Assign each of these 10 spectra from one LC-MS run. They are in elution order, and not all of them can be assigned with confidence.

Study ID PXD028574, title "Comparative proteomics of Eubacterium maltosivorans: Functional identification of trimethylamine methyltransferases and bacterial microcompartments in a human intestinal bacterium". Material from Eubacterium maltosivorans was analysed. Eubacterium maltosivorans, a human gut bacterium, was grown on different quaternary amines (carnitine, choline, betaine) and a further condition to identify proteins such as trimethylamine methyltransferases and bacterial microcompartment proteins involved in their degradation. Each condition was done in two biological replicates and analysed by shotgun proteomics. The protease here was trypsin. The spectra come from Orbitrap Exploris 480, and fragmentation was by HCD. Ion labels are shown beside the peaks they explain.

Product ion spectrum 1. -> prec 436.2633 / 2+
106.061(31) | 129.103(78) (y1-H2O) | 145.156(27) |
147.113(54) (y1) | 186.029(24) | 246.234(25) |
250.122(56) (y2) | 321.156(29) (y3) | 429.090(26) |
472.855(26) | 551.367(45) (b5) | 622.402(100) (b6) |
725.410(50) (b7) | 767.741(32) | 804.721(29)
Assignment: VRPVVACK
Posterior probability: 90%

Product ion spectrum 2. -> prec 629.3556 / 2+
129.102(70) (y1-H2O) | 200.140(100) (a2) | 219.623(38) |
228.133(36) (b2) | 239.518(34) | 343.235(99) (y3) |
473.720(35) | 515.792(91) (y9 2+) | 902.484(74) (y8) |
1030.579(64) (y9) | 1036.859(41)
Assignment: NIKTEESIPVK
Posterior probability: 90%

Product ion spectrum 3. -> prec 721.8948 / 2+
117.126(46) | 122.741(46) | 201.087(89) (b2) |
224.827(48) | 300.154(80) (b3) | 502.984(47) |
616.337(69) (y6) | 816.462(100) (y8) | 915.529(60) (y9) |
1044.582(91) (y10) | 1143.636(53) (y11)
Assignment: EAVVEVTVLNNAGK
Posterior probability: 90%

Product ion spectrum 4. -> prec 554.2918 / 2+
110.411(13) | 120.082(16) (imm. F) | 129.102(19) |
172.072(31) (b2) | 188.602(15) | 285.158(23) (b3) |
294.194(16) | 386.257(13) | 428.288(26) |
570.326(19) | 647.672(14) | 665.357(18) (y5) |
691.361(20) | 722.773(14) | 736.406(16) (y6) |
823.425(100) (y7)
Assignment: NGISATIFER
Posterior probability: 90%

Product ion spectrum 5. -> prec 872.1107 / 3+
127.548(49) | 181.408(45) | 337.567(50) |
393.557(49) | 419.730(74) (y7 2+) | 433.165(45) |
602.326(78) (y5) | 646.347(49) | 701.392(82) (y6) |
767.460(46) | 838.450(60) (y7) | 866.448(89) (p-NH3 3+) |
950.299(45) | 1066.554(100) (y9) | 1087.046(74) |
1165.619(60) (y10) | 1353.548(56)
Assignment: KSQVFSTAADNQTAVDIHVLQGER
Posterior probability: 60%
Also possible: anything else [40%]

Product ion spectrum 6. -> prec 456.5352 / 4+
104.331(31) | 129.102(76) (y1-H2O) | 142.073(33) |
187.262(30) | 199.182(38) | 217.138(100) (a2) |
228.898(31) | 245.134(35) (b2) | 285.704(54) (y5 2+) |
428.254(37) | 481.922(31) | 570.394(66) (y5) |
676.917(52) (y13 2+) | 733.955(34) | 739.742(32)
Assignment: MIIIGEKLNGAIPVVKK
Posterior probability: 60%
Also possible: anything else [40%]

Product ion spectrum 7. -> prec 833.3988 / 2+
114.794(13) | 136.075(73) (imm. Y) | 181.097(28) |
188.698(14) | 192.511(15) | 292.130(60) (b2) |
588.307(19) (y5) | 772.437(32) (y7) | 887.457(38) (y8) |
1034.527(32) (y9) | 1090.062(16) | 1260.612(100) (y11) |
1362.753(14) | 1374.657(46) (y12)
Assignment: YQNPEFDALLNEGR
Posterior probability: 90%

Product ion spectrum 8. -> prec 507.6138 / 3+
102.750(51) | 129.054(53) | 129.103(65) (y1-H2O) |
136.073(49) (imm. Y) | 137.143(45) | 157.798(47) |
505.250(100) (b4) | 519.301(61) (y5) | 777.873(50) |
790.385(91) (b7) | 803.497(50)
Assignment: RYANIGDVIVCAVK
Posterior probability: 60%
Also possible: anything else [40%]

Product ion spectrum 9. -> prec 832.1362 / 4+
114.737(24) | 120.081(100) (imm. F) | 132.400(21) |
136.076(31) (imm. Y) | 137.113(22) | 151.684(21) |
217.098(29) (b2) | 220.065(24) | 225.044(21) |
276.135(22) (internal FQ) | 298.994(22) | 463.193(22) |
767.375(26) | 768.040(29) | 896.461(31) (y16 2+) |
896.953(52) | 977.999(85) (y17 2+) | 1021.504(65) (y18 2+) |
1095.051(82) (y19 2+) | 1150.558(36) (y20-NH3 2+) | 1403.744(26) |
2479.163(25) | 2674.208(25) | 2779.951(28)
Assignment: LCEEGENSFQFSYEDDMSIKDKINAIATK
Posterior probability: 60%
Also possible: anything else [40%]

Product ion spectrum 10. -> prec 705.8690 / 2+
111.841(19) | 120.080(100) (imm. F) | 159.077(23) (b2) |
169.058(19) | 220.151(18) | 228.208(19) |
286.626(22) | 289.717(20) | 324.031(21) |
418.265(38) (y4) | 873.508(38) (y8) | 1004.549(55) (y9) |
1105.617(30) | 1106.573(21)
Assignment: SAFTMNEIVSLAK
Posterior probability: 90%